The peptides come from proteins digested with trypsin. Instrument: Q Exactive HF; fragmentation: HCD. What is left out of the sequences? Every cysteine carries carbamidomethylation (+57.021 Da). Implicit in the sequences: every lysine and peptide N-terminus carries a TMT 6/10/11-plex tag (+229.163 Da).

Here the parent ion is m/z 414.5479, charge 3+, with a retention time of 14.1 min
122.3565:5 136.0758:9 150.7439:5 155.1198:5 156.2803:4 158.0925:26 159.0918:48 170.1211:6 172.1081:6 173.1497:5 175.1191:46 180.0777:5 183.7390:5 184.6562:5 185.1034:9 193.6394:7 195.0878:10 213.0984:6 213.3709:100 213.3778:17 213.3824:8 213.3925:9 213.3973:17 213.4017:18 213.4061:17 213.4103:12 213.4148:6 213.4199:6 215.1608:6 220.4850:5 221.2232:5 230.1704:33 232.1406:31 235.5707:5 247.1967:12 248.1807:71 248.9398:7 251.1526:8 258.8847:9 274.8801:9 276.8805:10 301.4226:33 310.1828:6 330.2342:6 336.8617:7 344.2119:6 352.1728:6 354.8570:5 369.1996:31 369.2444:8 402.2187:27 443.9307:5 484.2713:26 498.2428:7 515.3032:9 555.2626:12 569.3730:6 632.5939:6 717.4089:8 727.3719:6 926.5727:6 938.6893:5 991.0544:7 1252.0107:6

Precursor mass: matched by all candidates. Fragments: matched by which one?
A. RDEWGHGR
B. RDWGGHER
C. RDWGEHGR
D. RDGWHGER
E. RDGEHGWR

Best fit: C
Ion matches (b and y): 6 for A, 5 for B, 8 for C, 4 for D and 3 for E.

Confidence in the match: 90%
Fragment ions: 158.0925: y1-NH3+, 159.0918: immonium W, 175.1191: y1+, 185.1034: y3++, 193.6394: b1++, 230.1704: intact tag, 232.1406: y2+, 251.1526: b2++, 352.1728: y3-NH3+, 369.1996: y3+, 484.2713: b2-NH3+, 498.2428: y4+, 555.2626: y5+, 727.3719: b4-NH3+